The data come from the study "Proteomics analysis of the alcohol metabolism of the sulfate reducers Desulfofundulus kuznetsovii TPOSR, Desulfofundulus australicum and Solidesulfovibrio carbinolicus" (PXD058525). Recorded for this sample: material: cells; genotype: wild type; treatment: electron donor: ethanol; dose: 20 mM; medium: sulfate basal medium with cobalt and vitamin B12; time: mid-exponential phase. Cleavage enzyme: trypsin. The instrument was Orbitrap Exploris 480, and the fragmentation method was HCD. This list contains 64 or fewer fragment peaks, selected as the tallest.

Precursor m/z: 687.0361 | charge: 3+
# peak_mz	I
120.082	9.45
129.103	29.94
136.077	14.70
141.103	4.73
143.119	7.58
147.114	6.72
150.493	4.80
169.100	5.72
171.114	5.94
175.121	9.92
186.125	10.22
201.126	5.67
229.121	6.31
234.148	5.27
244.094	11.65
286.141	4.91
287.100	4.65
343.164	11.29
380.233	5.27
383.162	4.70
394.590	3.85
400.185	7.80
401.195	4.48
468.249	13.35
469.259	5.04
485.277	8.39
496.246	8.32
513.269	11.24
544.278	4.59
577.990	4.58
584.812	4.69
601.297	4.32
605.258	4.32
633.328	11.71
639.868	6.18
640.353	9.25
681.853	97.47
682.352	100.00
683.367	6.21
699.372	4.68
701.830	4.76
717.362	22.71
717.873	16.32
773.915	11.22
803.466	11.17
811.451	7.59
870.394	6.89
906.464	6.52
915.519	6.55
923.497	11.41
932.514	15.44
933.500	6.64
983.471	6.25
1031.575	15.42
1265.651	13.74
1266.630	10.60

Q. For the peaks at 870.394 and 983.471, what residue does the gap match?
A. Taking the difference yields 113.077, in agreement with leucine or isoleucine (L/I), residue mass 113.084.

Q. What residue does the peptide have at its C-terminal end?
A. R (arginine).

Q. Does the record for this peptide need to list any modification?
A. No, there is none to report.

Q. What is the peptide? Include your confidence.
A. LGDNIIAPPGKIDDAAHWR
Est. probability: 99%

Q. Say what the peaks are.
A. 175.121 (y1), 870.394 (y7), 983.471 (y8), 1265.651 (y11), 633.328 (y11 2+), 681.853 (y12 2+), 717.362 (y13 2+), 773.915 (y14 2+), 171.114 (b2), 286.141 (b3), 400.185 (b4), 513.269 (b5), 383.162 (b4-NH3), 496.246 (b5-NH3), 143.119 (a2), 485.277 (a5), 287.100 (internal-GDN), 343.164 (internal-DNI), 380.233 (internal-PPGK), 682.352 (y12 2+ iso1)

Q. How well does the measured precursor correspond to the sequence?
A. The calculated m/z equals 687.0288; accordingly, the error equals +10.6 ppm.

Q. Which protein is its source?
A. Pilus assembly protein PilZ (C3Y92_15235, A0A4P6HMP5, Solidesulfovibrio carbinolicus), residues 158 to 176.

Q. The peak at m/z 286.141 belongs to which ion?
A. What appears at m/z 286.141 is b3, namely the first 3 residues (LGD), charge 1+.